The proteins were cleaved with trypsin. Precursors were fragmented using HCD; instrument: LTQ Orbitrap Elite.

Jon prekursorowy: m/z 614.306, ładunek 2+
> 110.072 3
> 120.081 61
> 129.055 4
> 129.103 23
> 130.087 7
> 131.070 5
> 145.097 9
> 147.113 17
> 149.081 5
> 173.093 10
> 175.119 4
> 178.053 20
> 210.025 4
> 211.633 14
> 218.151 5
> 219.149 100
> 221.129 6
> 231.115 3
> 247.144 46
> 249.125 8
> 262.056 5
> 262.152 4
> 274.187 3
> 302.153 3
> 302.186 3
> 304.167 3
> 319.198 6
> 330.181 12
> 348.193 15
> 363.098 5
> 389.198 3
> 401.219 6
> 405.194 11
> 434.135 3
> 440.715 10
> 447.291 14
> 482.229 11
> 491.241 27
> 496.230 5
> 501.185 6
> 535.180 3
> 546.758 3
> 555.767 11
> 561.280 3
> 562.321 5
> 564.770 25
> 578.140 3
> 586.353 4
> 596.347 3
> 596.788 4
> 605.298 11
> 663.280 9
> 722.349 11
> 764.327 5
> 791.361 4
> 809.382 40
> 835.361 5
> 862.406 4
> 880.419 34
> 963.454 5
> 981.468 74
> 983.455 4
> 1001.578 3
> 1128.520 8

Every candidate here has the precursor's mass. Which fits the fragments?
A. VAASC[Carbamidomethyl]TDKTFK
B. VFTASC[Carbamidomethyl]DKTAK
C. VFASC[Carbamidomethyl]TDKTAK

B
b and y ions with a match: 3 for A, 16 for B and 10 for C.

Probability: 99%
Annotated peaks: {"147.113": "y_1", "218.151": "y_2", "319.198": "y_3", "447.291": "y_4", "562.321": "y_5", "722.349": "y_6", "809.382": "y_7", "405.194": "y_7²⁺", "880.419": "y_8", "440.715": "y_8²⁺", "981.468": "y_9", "491.241": "y_9²⁺", "1128.520": "y_10", "564.770": "y_10²⁺", "247.144": "b_2", "348.193": "b_3", "129.103": "y_1-H2O", "130.087": "y_1-NH3", "791.361": "y_7-H2O", "862.406": "y_8-H2O", "963.454": "y_9-H2O", "482.229": "y_9-H2O²⁺", "555.767": "y_10-H2O²⁺", "330.181": "b_3-H2O", "401.219": "b_4-H2O", "219.149": "a_2", "605.298": "parent-H2O²⁺", "145.097": "internal TA-CO", "173.093": "internal TA", "221.129": "internal FT-CO", "231.115": "internal FT-H2O", "249.125": "internal FT", "363.098": "internal SC[Carbamidomethyl]D", "434.135": "internal ASC[Carbamidomethyl]D", "120.081": "immonium F"}